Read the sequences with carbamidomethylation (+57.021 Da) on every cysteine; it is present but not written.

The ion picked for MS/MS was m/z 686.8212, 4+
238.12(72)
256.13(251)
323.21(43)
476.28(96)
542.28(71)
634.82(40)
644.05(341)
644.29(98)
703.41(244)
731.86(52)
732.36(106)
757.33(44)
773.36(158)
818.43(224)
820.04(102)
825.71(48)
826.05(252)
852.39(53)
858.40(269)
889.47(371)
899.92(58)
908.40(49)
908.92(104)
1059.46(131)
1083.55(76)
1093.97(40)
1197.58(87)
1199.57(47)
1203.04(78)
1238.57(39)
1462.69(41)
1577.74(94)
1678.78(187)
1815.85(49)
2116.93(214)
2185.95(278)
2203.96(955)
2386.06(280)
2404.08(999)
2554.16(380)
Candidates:
1. ATPASLSGEDHTN[Deamidated]GHANGHADNLSTLR (prob. 95%)
Chemical formula: C111H174N38O44
Calculated mass: 2743.2546 Da
Bond coverage: 16 of 26
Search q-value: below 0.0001
Residues whose order the peaks leave open: A1-P3, S5-L6, G8-E9, G14-H15, G18-H19, N22-L23, S24-R27
Marked peaks:
238.12(72) (int PAS-H2O)
256.13(251) (int PAS)
323.21(43) (none)
476.28(96) (y4)
542.28(71) (y10++)
634.82(40) (y12++)
644.05(341) (none)
644.29(98) (y18+++)
703.41(244) (y6)
731.86(52) (y14++)
732.36(106) (none)
757.33(44) (none)
773.36(158) (none)
818.43(224) (y7)
820.04(102) (none)
825.71(48) (y24+++)
826.05(252) (none)
852.39(53) (none)
858.40(269) (none)
889.47(371) (y8)
899.92(58) (y17-NH3++)
908.40(49) (none)
908.92(104) (none)
1059.46(131) (none)
1083.55(76) (y10)
1093.97(40) (y21-NH3++)
1197.58(87) (y11)
1199.57(47) (none)
1203.04(78) (none)
1238.57(39) (none)
1462.69(41) (none)
1577.74(94) (y15)
1678.78(187) (y16)
1815.85(49) (y17)
2116.93(214) (y20)
2185.95(278) (y21-H2O)
2203.96(955) (y21)
2386.06(280) (y23-H2O)
2404.08(999) (y23)
2554.16(380) (y25-H2O)

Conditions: The sample is from Sordaria macrospora. Experimental condition: strain: R19027 (wild type); genotype: wild type; genome: PRJNA391581; material: mycelium; time: 7 days; medium: BMM liquid medium; method: trypsin digestion, pH 8. The peptides result from digestion with trypsin.